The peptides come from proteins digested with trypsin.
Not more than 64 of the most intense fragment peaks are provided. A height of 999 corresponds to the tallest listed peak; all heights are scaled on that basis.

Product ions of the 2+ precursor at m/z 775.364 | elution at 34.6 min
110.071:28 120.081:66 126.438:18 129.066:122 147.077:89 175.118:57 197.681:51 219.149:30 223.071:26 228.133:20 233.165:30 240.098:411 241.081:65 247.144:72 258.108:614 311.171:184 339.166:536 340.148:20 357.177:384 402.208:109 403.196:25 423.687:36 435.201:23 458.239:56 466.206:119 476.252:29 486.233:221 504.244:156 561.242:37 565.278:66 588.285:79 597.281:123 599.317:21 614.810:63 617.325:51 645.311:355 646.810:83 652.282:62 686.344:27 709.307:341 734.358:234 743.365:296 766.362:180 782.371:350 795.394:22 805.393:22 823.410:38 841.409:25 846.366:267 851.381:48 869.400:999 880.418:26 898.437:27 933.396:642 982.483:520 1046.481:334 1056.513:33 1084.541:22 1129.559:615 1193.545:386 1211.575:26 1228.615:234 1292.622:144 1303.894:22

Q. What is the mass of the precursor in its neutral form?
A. Evaluating 2 × (m/z − 1.00728) gives 1548.713 Da.

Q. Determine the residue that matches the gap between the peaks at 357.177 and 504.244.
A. The interval measures 147.067 and matches phenylalanine (F), residue mass 147.068.

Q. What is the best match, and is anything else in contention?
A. EQVFISHGWGSM(ox)R
Reliability: 0.99

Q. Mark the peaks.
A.
110.07 → Imm-H
120.08 → Imm-F
175.12 → y1
219.15 → VF-CO internal
228.13 → QV internal
240.10 → b2-H2O
241.08 → b2-NH3
247.14 → VF internal
258.11 → b2
339.17 → b3-H2O
340.15 → b3-NH3
357.18 → b3
402.21 → y4-CH4SO
423.69 → y7++
466.21 → y4
476.25 → a4
486.23 → b4-H2O
504.24 → b4
565.28 → y10-CH4SO++
588.29 → y5-CH4SO
597.28 → y10++
599.32 → b5-H2O
614.81 → y11-CH4SO++
617.33 → b5
645.31 → y6-CH4SO
646.81 → y11++
652.28 → y5
686.34 → b6-H2O
709.31 → y6
743.37 → precursor-CH4SO++
766.36 → precursor-H2O++
782.37 → y7-CH4SO
823.41 → b7-H2O
841.41 → b7
846.37 → y7
869.40 → y8-CH4SO
880.42 → b8-H2O
898.44 → b8
933.40 → y8
982.48 → y9-CH4SO
1046.48 → y9
1193.55 → y10
1228.62 → y11-CH4SO
1292.62 → y11

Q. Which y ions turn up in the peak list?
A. y1, y4, y5, y6, y7, y8, y9, y10 and y11.

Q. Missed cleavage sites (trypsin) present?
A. Missed sites: 0.

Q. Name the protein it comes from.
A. Polyketide synthase (SMACR_03130, A0A8S9A1B2), residues 1549 to 1561; the same sequence is also encoded elsewhere (other genes: 1).